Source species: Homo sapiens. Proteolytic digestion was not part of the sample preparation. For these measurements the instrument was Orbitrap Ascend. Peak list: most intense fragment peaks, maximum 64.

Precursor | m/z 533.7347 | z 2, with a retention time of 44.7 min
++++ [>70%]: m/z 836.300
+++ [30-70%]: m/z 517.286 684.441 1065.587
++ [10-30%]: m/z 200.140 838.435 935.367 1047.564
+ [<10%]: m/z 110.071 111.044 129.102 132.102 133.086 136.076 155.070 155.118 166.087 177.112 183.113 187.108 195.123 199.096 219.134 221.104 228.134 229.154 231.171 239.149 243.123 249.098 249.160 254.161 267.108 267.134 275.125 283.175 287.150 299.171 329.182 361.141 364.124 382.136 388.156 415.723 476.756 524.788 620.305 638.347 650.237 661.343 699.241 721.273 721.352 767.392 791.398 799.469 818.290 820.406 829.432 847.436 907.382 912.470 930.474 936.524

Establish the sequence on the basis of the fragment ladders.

Neutral mass 1065.455 Da (precursor m/z 533.7347, 2+).

Reading from the N-terminal end, the b series starts at a proton (1.007):
b2 275.125: +274.118 = possibly H + H
b ion 650.237: +375.112 = an unassigned stretch
b ion 721.273: +71.036 = A
b ion 836.300: +115.027 = D
b ion 935.367: +99.067 = V
MH+ minus water minus the last b ion: 113.08 = L/I

From these steps alone: <gap 274.118><gap 375.112>ADVL. L = Leu or Ile.

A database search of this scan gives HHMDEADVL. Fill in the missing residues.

HH accounts for the 274.118 gap (calc. 274.118).
MDE accounts for the 375.112 gap (calc. 375.110).
Calculated mass 1065.455 Da; observed 1065.455 Da.

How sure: confident, 99%
Fragment annotation:
* 110.071 = H immonium
* 132.102 = y1
* 231.171 = y2
* 275.125 = b2
* 361.141 = b6++
* 388.156 = b3-H2O
* 650.237 = b5
* 721.273 = b6
* 818.290 = b7-H2O
* 836.300 = b7
* 935.367 = b8
Apparently also in the isolation window: NLAEKYQTV, 2+, precursor 533.28. Ions: y2 219.134, b2 228.134, b3 299.171, y5 638.347, y6 767.392, y7 838.435, b7 847.436